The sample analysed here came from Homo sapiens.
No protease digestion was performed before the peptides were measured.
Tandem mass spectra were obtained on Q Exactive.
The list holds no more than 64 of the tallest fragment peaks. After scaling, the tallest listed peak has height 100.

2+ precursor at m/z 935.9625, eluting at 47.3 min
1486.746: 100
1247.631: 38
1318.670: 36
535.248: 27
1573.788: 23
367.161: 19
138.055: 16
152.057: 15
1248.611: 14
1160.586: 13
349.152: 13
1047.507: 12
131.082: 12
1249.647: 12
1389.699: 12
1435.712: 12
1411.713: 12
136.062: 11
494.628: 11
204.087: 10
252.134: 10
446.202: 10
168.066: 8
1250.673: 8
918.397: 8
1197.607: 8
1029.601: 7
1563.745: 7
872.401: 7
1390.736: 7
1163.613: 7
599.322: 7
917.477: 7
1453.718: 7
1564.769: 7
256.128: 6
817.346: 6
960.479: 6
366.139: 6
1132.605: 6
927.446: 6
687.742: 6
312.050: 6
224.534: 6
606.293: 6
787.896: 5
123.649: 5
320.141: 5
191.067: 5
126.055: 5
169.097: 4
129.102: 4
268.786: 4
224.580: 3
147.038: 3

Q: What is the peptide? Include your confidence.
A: EPASPAASISRLSGEQVDG (confidence 0.99)

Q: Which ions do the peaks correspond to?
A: 169.10: PA internal | 191.07: y2 | 256.13: PAS internal | 367.16: b4-H2O | 535.25: b6-H2O | 606.29: b7-H2O | 927.45: prec-NH3^2 | 960.48: y9 | 1047.51: y10 | 1160.59: y11 | 1163.61: b12-NH3 | 1247.63: y12 | 1249.65: b13-H2O | 1318.67: y13 | 1389.70: y14 | 1435.71: b15-H2O | 1453.72: b15 | 1486.75: y15 | 1564.77: b16-NH3 | 1573.79: y16

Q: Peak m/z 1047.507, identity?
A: The annotation at m/z 1047.507 is y10, which stands for the last 10 residues (SRLSGEQVDG), charge 1+.

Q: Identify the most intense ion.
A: The signal at m/z 1486.746 corresponds to y15, namely the last 15 residues (PAASISRLSGEQVDG), charge 1+.

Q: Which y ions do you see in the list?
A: y2, y9, y10, y11, y12, y13, y14, y15 and y16.